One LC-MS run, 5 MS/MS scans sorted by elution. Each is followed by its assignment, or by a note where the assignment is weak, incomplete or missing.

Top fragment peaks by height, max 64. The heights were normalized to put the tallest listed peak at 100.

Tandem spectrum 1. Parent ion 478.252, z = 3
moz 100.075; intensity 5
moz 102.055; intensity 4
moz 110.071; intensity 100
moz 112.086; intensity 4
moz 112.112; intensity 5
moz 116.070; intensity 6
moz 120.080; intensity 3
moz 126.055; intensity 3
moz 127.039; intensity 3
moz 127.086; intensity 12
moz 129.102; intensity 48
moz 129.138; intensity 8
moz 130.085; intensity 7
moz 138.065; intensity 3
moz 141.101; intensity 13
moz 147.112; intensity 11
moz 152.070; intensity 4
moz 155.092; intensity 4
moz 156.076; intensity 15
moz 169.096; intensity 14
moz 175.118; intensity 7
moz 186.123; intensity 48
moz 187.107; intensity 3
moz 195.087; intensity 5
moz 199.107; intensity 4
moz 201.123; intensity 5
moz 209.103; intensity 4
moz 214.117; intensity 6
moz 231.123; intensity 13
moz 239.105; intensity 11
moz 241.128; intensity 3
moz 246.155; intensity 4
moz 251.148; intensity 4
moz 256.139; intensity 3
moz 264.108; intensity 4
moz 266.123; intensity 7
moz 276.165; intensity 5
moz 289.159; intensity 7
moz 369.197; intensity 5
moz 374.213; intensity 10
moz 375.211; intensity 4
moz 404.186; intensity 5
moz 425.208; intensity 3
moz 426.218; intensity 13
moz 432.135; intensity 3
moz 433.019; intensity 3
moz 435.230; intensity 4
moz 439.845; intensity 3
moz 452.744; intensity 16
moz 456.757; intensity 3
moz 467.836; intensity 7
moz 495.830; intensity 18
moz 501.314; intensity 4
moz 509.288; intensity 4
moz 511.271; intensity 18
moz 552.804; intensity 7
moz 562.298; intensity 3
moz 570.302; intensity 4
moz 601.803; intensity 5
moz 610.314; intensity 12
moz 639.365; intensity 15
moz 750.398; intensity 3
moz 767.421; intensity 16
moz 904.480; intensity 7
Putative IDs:
* NVDSLHQKHQRA, probability 99%
Formula: C59H97N23O19; Protein: Disintegrin and metalloproteinase domain-containing protein 10 (ADAM10, O14672); Measured neutral mass: 1431.734 Da; Order not shown by the fragments: N1-V2, R11-A12
Marked peaks:
110.07,H immonium
112.09,R-NH3 immonium
186.12,a2
201.12,SL internal
214.12,b2
246.16,y2
251.15,LH internal
256.14,y4^2
266.12,HQ internal
374.21,y3
452.74,y7^2
509.29,y8^2
511.27,y4
552.80,y9^2
601.80,y10-NH3^2
610.31,y10^2
639.37,y5
750.40,y6-NH3
767.42,y6
904.48,y7

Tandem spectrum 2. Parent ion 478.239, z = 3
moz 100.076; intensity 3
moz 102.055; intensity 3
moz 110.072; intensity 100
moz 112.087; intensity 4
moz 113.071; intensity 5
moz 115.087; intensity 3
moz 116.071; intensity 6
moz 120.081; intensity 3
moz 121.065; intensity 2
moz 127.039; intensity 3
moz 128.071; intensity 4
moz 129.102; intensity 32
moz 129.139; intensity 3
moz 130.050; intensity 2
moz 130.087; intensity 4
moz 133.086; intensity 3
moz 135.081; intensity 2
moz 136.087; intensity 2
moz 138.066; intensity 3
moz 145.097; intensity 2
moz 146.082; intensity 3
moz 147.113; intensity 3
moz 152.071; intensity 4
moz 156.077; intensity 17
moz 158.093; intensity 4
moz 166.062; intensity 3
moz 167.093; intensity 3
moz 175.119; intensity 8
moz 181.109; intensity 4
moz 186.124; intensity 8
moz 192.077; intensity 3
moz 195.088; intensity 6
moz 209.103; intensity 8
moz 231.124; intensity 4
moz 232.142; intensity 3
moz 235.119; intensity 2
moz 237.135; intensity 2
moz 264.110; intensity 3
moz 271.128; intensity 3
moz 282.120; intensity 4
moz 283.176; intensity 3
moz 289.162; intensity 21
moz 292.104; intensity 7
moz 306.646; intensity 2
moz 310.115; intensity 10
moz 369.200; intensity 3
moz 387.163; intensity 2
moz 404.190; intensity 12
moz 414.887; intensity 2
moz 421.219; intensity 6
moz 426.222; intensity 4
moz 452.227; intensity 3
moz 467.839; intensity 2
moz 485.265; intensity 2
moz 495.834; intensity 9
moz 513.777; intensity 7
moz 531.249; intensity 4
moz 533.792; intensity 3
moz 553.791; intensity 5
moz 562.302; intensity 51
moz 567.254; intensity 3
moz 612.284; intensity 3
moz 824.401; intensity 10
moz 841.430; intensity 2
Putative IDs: unidentified
Measured neutral mass: 1431.695 Da

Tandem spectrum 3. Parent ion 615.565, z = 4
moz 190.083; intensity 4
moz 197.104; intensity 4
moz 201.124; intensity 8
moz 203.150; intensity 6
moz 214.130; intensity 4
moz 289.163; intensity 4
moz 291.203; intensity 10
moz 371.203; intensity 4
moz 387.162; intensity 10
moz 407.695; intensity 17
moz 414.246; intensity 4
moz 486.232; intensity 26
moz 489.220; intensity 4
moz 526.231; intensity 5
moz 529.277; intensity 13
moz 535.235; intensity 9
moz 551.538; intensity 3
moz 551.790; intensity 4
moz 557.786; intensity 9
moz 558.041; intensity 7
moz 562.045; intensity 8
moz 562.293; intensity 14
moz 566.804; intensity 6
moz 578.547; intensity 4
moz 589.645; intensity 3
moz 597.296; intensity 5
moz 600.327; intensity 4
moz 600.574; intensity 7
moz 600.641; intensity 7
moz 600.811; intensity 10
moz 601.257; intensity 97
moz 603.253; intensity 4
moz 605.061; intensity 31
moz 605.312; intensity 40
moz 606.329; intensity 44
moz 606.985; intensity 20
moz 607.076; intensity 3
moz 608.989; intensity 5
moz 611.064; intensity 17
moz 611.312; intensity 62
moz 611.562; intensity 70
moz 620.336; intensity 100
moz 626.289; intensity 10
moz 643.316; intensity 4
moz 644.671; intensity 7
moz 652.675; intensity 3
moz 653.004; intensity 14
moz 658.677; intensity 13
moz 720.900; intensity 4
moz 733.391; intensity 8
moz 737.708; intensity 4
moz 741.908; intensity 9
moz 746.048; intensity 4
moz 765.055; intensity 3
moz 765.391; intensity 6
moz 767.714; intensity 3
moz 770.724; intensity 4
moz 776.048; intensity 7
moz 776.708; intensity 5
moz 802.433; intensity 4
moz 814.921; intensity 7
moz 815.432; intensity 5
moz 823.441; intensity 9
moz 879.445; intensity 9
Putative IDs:
* VDRDDGRYPPRPRPRPPAGGGGGG, probability 90%
Formula: C103H163N39O32; Protein: Glycoprotein Xg (XG, P55808); Measured neutral mass: 2458.231 Da; Order not shown by the fragments: V1-D2, G6-R7, P9-R11, P12-R13, P14-R15, P16-G21
Marked peaks:
190.08,y3
214.13,GR internal
371.20,b3
387.16,DRD internal
407.70,b7^2
486.23,b4
489.22,b8^2
562.05,y22^4
562.29,y22^4 13C
566.80,y13^2
601.26,b5
611.06,parent-H2O^4
611.31,parent-NH3^4
611.56,parent-NH3^4 13C
620.34,y19^3
626.29,y9
658.68,y20^3
733.39,y16-NH3^2
741.91,y16^2
814.92,y17-NH3^2
823.44,y17^2
879.45,y11

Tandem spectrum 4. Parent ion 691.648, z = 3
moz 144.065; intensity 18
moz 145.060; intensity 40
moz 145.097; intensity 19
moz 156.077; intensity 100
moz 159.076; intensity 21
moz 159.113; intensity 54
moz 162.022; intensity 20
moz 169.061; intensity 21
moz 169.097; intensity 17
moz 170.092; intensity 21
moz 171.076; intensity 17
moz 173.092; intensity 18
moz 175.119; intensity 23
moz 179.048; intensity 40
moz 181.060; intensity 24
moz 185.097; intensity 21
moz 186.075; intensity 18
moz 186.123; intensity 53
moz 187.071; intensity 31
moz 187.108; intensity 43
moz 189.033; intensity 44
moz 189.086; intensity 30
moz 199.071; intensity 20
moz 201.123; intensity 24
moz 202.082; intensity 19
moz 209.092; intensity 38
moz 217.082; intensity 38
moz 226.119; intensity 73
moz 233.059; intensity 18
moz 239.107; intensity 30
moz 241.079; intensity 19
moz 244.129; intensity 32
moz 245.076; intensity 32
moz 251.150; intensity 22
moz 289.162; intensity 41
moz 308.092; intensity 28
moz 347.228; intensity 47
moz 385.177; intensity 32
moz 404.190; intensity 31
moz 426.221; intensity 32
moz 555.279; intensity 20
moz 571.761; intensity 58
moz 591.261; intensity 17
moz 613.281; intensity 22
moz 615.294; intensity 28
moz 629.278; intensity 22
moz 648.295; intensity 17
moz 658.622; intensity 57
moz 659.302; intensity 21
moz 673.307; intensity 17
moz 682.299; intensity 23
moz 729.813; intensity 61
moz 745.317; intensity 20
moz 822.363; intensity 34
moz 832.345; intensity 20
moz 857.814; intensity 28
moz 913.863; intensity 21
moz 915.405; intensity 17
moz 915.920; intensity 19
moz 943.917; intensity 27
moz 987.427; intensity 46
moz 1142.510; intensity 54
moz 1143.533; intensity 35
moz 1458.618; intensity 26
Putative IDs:
* VSGGEGKGGSDGGGSHRKEGEE, probability 90%
Formula: C80H129N29O36; Protein: CD99 antigen (CD99, P14209); Measured neutral mass: 2071.922 Da; Order not shown by the fragments: G4-E5, G6-K7, G8-S10, G12-R17, K18-E22
Marked peaks:
159.11,a2
169.10,b2-H2O
187.11,b2
202.08,SGG internal
226.12,b3-H2O
244.13,b3
571.76,y11^2
591.26,y5
629.28,y12^2
658.62,y21^3
729.81,y15^2
822.36,y17^2
915.41,y19^2
943.92,y20^2
987.43,y21^2
1142.51,y11
1458.62,y15

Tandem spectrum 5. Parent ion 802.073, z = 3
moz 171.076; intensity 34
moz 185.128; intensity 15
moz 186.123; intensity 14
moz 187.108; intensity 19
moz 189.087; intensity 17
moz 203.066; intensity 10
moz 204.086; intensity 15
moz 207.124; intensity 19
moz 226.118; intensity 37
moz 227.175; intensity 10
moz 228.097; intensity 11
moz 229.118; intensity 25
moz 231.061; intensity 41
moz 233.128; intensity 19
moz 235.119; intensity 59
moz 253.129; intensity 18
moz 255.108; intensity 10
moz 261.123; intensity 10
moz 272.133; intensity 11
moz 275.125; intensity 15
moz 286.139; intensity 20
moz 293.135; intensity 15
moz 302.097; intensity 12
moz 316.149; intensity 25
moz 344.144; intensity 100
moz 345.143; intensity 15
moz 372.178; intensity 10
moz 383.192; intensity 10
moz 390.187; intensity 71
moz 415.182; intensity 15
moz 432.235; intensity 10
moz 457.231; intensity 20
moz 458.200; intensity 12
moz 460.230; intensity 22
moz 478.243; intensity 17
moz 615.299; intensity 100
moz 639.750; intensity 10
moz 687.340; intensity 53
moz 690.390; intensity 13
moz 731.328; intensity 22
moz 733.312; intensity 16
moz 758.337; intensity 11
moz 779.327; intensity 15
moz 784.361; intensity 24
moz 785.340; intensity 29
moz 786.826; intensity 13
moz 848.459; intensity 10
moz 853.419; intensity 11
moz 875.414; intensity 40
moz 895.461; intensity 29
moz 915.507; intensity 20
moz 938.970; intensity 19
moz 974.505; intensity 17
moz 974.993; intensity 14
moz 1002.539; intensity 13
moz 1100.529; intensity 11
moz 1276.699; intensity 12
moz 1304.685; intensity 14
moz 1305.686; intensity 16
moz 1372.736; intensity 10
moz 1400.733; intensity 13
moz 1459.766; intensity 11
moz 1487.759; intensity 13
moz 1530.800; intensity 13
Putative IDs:
* DDILASPPRLPEPQPYPGAPHH, probability 90%
Formula: C109H162N30O32; Protein: Collagen alpha-1(XVIII) chain (COL18A1, P39060); Measured neutral mass: 2403.197 Da; Order not shown by the fragments: P7-E12, P13-Q14, P15-Y16, P17-A19
Marked peaks:
203.07,a2
226.12,PGA internal
231.06,b2
275.13,y2-H2O
293.14,y2
316.15,a3
344.14,b3
372.18,y3-H2O
390.19,y3
457.23,b4
460.23,PGAPH internal
615.30,b6
690.39,PPRLPE internal
875.41,y8
895.46,b16^2
938.97,y17^2
974.51,y18^2
1100.53,y10
1304.69,b12
1305.69,b12 13C

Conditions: The sample was sourced from Homo sapiens. Sample details: material: urine; method: CE-MS/MS, Orbitrap Velos, positive mode, HCD. The peptides went into the measurement without being digested by a protease.